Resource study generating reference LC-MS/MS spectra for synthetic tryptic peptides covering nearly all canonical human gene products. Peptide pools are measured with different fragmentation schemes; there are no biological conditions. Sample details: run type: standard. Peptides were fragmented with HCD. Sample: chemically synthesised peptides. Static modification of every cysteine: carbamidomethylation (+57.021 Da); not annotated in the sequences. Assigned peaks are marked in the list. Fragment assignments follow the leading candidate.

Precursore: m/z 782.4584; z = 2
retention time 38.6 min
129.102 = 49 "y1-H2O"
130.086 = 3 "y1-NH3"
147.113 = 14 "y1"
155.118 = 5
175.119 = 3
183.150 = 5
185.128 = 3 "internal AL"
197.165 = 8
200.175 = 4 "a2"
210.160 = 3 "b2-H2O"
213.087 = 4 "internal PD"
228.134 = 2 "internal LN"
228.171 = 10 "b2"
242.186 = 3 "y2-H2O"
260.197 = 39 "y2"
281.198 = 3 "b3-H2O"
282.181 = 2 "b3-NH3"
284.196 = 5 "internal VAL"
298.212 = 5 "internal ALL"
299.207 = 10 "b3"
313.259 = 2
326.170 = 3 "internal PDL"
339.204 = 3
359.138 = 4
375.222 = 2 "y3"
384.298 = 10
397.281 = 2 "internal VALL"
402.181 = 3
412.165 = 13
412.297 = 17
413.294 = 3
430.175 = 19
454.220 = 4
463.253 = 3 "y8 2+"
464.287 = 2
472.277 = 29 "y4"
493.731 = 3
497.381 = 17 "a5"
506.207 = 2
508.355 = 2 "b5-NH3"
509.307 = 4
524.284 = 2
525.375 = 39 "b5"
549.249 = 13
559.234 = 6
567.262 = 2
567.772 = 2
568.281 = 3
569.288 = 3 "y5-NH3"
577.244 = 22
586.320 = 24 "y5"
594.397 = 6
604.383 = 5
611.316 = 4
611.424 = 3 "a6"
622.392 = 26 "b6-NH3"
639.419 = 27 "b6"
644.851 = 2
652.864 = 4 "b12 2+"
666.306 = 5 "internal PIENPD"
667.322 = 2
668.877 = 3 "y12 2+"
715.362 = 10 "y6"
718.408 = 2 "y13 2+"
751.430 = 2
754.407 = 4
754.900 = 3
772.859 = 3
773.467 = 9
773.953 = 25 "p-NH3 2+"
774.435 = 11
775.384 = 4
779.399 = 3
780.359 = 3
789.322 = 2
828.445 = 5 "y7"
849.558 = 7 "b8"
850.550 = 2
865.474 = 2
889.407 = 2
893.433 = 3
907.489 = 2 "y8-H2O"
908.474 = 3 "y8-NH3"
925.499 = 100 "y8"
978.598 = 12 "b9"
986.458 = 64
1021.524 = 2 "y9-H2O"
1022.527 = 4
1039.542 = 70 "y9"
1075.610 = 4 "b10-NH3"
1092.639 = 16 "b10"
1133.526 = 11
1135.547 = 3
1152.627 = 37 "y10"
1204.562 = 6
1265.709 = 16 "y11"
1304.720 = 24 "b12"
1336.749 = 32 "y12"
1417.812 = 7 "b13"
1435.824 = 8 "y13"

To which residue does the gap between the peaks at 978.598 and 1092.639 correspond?
Gap of 114.041 observed, consistent with residue mass 114.043 for asparagine (N).

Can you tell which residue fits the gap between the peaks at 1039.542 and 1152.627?
Difference 113.085, in line with leucine or isoleucine (L/I) (residue mass 113.084).

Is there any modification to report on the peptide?
Negative.

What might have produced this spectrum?
KVALLNPIENPDLK
Estimated confidence: 99%
Next best: none

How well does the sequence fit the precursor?
Theory gives m/z 782.4589; the error is then -0.6 ppm.

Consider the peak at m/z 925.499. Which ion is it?
m/z 925.499, ion y8, the last 8 residues (PIENPDLK), charge 1+.

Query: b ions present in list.
b2, b3, b5, b6, b8, b9, b10, b12 and b13.